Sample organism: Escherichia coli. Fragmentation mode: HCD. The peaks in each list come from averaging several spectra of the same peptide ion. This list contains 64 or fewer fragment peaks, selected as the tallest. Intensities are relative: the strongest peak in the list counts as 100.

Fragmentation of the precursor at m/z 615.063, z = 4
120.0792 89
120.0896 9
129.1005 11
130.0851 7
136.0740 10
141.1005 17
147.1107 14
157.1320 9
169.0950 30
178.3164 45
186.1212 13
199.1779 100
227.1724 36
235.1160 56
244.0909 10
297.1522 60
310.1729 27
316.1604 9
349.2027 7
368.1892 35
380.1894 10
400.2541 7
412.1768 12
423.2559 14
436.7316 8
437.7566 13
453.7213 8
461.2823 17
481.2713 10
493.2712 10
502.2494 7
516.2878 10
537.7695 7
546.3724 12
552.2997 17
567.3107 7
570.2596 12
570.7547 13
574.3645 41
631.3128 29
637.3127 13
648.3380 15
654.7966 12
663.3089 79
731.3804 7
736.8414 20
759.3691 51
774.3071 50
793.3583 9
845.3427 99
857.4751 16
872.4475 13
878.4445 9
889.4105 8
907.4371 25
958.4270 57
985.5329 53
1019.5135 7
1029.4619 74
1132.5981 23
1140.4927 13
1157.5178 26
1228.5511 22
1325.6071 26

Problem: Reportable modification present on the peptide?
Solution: Yes, namely cysteinylation on C17.

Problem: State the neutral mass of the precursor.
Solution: Mass (neutral) 2456.223 Da, computed as (m/z − 1.00728) × 4.

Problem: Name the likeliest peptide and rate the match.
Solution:
#1 LLPHIPADQFPAQALAC[Cysteinyl]ELYK - confident, 99%

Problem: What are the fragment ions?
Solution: 147.1107 (y1), 310.1729 (y2), 423.2559 (y3), 552.2997 (y4), 774.3071 (y5), 845.3427 (y6), 958.4270 (y7), 1029.4619 (y8), 1157.5178 (y9), 1228.5511 (y10), 1325.6071 (y11), 663.3089 (y11 2+), 736.8414 (y12 2+), 227.1724 (b2), 461.2823 (b4), 574.3645 (b5), 857.4751 (b8), 985.5329 (b9), 493.2712 (b9 2+), 1132.5981 (b10), 129.1005 (y1-H2O), 130.0851 (y1-NH3), 1140.4927 (y9-NH3), 570.2596 (y9-H2O 2+), 570.7547 (y9-NH3 2+), 654.7966 (y11-NH3 2+), 199.1779 (a2), 546.3724 (a5), 141.1005 (internal PA-CO), 169.0950 (internal PA), 235.1160 (internal PH), 244.0909 (internal DQ), 297.1522 (internal PAQ), 316.1604 (internal FPA), 368.1892 (internal PAQA), 412.1768 (internal PADQ), 481.2713 (internal PAQAL), 516.2878 (internal PHIPA), 631.3128 (internal PHIPAD), 120.0792 (imm. F), 136.0740 (imm. Y)